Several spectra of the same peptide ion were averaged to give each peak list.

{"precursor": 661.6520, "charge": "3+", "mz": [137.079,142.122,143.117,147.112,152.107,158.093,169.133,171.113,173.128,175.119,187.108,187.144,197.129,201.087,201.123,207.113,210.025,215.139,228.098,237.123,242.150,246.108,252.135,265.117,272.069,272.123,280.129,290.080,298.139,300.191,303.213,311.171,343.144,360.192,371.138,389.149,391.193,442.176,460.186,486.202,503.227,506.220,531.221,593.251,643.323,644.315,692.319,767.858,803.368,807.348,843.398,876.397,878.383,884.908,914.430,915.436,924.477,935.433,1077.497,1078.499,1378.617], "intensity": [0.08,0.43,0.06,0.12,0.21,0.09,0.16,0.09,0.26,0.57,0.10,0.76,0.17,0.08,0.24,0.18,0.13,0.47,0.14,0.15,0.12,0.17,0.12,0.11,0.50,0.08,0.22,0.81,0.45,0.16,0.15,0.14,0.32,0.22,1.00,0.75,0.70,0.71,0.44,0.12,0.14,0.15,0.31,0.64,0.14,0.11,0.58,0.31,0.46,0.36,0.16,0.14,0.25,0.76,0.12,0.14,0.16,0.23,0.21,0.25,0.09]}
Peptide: LTYAGNRESLADVSDSER (almost certain)
Modified residues: none; Molecular formula: C81H131N25O33; Monoisotopic mass: 1981.9341 Da; Share of listed intensity explained: 43%; Backbone bonds with an ion: 11 of 17; Protein's organism: Escherichia coli
Assigned peaks:
m/z 158.09: y1-NH3
m/z 173.13: internal SL-CO
m/z 175.12: y1
m/z 187.11: internal VS
m/z 187.14: a2
m/z 197.13: b2-H2O
m/z 201.12: internal SL
m/z 215.14: b2
m/z 237.12: internal TY-CO
m/z 265.12: internal TY
m/z 360.19: b3-H2O
m/z 391.19: y3
m/z 506.22: y4
m/z 593.25: y5
m/z 692.32: y6
m/z 767.86: y14++
m/z 807.35: y7
m/z 876.40: y16-NH3++
m/z 878.38: y8
m/z 884.91: y16++
m/z 935.43: y17++
m/z 1078.50: y10

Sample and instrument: The sample was sourced from Escherichia coli. Peptide fragmentation: HCD.